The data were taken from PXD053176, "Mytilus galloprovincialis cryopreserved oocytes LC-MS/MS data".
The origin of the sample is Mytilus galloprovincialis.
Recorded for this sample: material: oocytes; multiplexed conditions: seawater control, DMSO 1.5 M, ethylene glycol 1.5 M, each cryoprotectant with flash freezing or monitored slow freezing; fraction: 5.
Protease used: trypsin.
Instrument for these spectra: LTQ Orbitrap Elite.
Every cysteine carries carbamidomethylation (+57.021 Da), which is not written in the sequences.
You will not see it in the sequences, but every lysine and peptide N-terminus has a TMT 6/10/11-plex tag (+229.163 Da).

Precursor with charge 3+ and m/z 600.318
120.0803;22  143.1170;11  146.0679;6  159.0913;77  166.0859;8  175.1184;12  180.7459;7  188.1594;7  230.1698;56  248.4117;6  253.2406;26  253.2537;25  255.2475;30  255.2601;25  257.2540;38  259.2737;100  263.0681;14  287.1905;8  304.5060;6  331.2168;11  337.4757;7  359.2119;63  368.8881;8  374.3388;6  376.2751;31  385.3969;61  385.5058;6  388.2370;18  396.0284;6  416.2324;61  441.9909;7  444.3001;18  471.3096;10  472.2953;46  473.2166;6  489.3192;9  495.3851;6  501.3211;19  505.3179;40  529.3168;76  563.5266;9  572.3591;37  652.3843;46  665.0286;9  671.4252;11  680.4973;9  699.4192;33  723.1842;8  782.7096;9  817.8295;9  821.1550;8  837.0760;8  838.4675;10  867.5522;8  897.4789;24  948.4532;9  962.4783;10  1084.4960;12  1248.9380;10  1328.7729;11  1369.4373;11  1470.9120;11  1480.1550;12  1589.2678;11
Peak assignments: 376.28 = y1 +K, 505.32 = y2 +E, 652.38 = y3 +F, 838.47 = y4 +W, 287.19 = b1 +G, 416.23 = b2 +E, 529.32 = b3 +I, 699.42 = b5 +AV, 897.48 = b7-CH4SO, 388.24 = a2, 501.32 = a3, 671.43 = a5, 120.08 = imm(F), 159.09 = imm(W), 230.17 = cleaved tag
Ranking:
* GEIAVM(ox)DWFEK - 99%
PTMs: oxidation on M6
Theoretical neutral mass: 1797.9377 Da
Bond coverage: 8 of 10
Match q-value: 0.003
Neutral mass: 1797.932 Da